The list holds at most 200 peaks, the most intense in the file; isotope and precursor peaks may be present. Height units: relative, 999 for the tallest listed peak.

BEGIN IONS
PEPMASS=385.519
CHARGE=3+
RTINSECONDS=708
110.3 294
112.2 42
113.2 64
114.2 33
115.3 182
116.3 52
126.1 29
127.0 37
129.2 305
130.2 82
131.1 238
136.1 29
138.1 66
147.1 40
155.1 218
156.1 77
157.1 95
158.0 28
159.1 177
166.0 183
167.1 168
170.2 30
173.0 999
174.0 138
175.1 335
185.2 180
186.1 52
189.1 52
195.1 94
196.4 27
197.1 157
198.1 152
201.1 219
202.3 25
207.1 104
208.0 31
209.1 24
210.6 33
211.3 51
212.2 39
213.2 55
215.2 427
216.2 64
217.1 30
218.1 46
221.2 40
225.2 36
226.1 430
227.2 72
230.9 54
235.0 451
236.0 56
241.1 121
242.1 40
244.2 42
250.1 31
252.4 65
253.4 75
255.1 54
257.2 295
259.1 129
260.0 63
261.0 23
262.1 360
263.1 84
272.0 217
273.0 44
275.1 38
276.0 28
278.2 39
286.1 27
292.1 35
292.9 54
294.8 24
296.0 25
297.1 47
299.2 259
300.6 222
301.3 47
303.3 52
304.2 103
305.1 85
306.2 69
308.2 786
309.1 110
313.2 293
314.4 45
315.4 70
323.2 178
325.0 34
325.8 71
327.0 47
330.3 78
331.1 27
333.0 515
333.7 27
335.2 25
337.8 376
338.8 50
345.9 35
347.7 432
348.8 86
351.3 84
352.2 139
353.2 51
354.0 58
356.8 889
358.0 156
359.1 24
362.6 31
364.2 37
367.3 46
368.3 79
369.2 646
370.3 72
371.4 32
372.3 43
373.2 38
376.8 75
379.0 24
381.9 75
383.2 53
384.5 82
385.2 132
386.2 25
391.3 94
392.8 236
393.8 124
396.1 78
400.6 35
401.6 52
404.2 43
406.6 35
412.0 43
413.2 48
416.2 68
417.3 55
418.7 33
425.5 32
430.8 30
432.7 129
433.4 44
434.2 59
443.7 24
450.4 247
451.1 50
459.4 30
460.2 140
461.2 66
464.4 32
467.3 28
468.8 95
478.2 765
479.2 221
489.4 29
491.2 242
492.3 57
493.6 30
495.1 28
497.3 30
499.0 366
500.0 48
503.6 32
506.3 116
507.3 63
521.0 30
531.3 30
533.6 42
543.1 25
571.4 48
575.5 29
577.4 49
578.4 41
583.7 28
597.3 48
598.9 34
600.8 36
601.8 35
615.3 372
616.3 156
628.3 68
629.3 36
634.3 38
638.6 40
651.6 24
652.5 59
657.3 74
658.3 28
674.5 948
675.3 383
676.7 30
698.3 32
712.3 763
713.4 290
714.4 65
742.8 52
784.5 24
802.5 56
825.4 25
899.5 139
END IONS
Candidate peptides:
#1 AEEIPHSESR 99%
Mods: none
Formula: C47H75N15O19
Calculated mass: 1153.5364 Da
Matched intensity: 27%
Bonds covered: 8 of 9
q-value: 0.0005
Assignments: [(157.1, "y1-H2O+"), (173.0, "a2+"), (175.1, "y1+"), (201.1, "b2+"), (262.1, "y2+"), (308.2, "y5++"), (356.8, "y6++"), (391.3, "y3+"), (460.2, "y4-H2O+"), (478.2, "y4+"), (479.2, "y4+ 13C"), (615.3, "y5+"), (616.3, "y5+ 13C"), (712.3, "y6+"), (713.4, "y6+ 13C"), (825.4, "y7+")]

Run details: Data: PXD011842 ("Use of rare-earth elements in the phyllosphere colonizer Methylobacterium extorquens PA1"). The biological material was derived from Methylorubrum extorquens PA1. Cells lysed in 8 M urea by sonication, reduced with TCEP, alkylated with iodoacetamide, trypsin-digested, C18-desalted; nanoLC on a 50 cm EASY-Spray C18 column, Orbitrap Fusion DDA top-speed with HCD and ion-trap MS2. Conditions of this sample: strain: PA1; material: bacterial cells. The peptides come from proteins digested with trypsin. The spectra come from Orbitrap Fusion, and fragmentation was by HCD. Fragment masses are of low resolution, good to about 0.5 m/z.